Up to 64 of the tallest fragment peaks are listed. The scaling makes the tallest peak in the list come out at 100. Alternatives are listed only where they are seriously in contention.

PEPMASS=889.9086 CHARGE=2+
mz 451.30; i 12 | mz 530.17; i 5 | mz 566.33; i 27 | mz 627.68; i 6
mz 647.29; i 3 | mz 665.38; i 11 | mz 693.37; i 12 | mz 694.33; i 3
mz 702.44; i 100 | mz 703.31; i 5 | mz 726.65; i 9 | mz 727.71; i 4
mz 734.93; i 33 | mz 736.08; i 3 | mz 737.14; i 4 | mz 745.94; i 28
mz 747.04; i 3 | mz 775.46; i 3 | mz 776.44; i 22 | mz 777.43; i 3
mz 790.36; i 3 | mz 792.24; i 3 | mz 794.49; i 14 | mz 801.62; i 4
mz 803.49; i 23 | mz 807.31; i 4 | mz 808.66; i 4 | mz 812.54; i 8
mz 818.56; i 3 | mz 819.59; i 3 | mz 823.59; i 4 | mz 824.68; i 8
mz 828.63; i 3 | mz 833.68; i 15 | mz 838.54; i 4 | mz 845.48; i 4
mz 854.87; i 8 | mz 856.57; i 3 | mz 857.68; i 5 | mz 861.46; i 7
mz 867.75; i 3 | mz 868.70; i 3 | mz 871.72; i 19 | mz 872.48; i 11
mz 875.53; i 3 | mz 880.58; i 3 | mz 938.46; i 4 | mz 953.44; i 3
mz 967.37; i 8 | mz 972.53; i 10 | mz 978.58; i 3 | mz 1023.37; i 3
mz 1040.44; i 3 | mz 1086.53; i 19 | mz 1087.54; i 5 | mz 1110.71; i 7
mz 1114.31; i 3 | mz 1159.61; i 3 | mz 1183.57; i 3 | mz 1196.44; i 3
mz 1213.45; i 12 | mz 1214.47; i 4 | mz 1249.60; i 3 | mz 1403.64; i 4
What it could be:
1. (+42.01)-MDSPGYNC(+57.02)FVDK(+304.21) - 99%
Chemical formula: C71[13C]7H116N16[15N]2O25S2 | Theoretical neutral mass: 1777.7976 Da | From protein: TBC1 domain family member 24 (TBC1D24, Q9ULP9) | Observed mass: 1777.803 Da
Peak identities: y1 (451.30) | b5 (530.17) | y2 (566.33) | y3-H2O (647.29) | y3 (665.38) | b6 or y9-H2O++ (693.37) | y9++ (702.44) | y10++ (745.94) | y4-H2O or y11-H2O++ (794.49) | y11++ (803.49) | b7 (807.31) | y4 (812.54) | b8 (967.37) | y5 (972.53) | y6 (1086.53) | y6 iso1 (1087.54) | b9 (1114.31) | b10-NH3 (1196.44) | b10 (1213.45) | b10 iso1 (1214.47) | y7 (1249.60) | y9 (1403.64)

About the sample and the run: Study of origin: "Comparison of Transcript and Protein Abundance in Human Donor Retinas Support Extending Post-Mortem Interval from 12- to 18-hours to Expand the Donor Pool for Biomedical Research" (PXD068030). Origin (species): Homo sapiens. Digestion protease: trypsin. Acquisition: CID on Orbitrap Eclipse. Fragment masses are of low resolution, good to about 0.5 m/z.